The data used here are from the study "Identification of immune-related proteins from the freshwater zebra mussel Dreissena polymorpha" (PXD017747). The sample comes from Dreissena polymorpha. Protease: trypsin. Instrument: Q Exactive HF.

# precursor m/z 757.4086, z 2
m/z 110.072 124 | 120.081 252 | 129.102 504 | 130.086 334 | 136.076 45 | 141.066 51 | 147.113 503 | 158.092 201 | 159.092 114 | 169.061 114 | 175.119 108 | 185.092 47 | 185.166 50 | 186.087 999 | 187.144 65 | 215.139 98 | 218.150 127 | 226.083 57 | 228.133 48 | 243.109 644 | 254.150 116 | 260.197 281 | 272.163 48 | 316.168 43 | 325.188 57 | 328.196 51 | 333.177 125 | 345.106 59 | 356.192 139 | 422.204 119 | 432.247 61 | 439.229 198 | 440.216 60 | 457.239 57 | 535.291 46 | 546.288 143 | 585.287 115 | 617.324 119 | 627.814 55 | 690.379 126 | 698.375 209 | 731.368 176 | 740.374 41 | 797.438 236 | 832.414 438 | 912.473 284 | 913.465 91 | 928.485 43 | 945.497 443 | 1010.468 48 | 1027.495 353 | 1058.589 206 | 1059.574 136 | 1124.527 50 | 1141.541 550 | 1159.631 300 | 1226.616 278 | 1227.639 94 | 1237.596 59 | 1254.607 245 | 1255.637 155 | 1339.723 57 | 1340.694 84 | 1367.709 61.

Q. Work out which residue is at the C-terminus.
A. It is lysine (K).

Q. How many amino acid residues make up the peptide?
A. Residues: 12.

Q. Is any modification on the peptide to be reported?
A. No.

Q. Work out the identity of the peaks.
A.
- y1-H2O, 129.102
- y1-NH3, 130.086
- y1, 147.113
- W immonium, 159.092
- y2, 260.197
- int. DDN, 345.106
- b4, 585.287
- b10^2, 627.814
- b5, 698.375
- b6, 797.438
- b7, 912.473
- b8-NH3, 1010.468
- b8, 1027.495
- b9-NH3, 1124.527
- b9, 1141.541
- b10-NH3, 1237.596
- b10, 1254.607
- y11-NH3, 1340.694
- b11, 1367.709

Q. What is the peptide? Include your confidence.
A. {"RQWNLVDDNLLK": "99%"}
Probable second peptide in the scan: NAGLTILTNANVDAK (2+), giving b2 186.087, y2 218.150, b3 243.109, y3 333.177, b4 356.192, y4 432.247, b5 457.239, y5 546.288, y6 617.324, y7 731.368, y8 832.414, y9 945.497, y10 1058.589, y11 1159.631